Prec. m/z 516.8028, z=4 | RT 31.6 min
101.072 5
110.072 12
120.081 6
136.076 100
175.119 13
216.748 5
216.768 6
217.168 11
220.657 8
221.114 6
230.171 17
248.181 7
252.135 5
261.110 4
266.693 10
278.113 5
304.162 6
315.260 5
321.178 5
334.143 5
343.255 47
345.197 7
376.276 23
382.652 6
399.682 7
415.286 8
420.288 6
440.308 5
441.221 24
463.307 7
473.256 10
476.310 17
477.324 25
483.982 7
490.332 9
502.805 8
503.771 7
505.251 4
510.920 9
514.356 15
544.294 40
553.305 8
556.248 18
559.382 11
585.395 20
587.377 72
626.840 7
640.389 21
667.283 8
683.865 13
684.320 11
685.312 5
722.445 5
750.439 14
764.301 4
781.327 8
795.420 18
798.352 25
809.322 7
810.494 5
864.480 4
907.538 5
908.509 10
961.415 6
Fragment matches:
ion	m/z
y1	175.119
y2++	266.693
y6++	503.771
y7++	553.305
y8++	626.840
y9++	683.865
b2	415.286
b3	514.356
b4	585.395
y7-H2O++	544.294
Imm-F	120.081
whole tag	230.171
What it could be:
#1 K[+229.1629]GVAINFVTEEDK[+229.1629]R: 0.98
Mods: a TMT 6/10/11-plex tag on K1 and a TMT 6/10/11-plex tag on K13
Molecular formula: C86[13C]8H156N22[15N]2O27
Protein match: Eukaryotic initiation factor 4A-II (Eif4a2, Q5RKI1)
Protein positions: 370-383
Species: Rattus norvegicus
Precursor neutral mass: 2063.182 Da

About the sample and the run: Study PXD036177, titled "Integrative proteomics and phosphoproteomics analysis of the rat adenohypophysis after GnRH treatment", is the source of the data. Derived from Rattus norvegicus. Sample details: material: adenohypophysis; multiplexed conditions: negative control and GnRH (gonadorelin) treated. Protein cleavage by trypsin. Run on Q Exactive HF, fragmented with HCD.